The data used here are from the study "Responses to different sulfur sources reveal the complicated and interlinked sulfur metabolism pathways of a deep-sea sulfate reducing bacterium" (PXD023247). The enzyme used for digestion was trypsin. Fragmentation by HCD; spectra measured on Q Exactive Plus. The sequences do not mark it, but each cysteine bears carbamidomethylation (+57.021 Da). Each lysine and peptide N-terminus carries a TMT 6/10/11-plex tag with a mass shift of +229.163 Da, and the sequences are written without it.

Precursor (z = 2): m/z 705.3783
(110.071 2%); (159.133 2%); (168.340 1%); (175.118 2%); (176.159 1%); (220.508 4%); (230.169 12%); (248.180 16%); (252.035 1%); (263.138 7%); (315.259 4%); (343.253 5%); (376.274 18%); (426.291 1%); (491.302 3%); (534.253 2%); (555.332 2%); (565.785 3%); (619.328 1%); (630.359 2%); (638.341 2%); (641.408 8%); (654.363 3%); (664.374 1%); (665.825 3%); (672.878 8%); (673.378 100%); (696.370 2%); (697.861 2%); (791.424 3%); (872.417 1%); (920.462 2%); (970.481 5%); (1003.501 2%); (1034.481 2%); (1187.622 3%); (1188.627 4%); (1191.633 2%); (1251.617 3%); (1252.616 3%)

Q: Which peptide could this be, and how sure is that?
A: {"LM(ox)EHYDK": "very strong"}

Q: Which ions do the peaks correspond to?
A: {"y1": 376.274, "y2": 491.302, "y3": 654.363, "y4": 791.424, "y5": 920.462, "y6²⁺": 534.253, "b1": 343.253, "b3": 619.328, "b6": 1034.481, "y6-CH4SO": 1003.501, "b2-CH4SO": 426.291, "b3-CH4SO": 555.332, "b6-CH4SO": 970.481, "a1": 315.259, "precursor-CH4SO²⁺": 673.378, "precursor-H2O²⁺": 696.370, "imm(H)": 110.071, "cleaved tag": 230.169}

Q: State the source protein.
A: DUF47 family protein (DQK91_16095, A0A6P1ZH52), residues 20 to 26.

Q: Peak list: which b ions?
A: b1, b3 and b6.